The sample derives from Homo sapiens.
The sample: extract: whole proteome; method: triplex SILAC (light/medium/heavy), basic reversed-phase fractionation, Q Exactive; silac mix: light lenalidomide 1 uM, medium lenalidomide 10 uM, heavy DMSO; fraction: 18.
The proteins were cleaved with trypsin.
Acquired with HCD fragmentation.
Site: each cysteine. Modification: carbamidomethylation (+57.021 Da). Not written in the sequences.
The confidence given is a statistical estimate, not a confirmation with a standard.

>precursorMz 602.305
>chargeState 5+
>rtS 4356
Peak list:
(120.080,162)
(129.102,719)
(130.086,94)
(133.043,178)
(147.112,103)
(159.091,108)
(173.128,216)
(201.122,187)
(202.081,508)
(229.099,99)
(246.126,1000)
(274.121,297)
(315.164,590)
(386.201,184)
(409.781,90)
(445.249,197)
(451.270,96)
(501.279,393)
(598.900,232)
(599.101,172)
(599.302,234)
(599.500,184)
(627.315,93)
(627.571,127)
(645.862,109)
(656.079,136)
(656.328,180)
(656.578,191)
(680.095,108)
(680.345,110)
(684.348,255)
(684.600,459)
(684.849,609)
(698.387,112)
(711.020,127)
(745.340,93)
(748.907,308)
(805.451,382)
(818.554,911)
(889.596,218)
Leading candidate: CLLDTFKHTDEEFLKQASSQKPAWK
Est. probability: 0.60
Other candidates: something else (0.40)
Precursor neutral mass: 3006.489 Da
Ion assignments: a2 at 246.126, y1-H2O at 129.102, y4 at 501.279, b2 at 274.121, precursor-NH3(5+) 13C2 at 599.302, precursor-NH3(5+) at 598.900, precursor-NH3(5+) 13C3 at 599.500, a1 at 133.043, precursor-NH3(5+) 13C at 599.101, imm. F at 120.080, imm. W at 159.091, y1 at 147.112, y1-NH3 at 130.086, b12(2+) at 745.340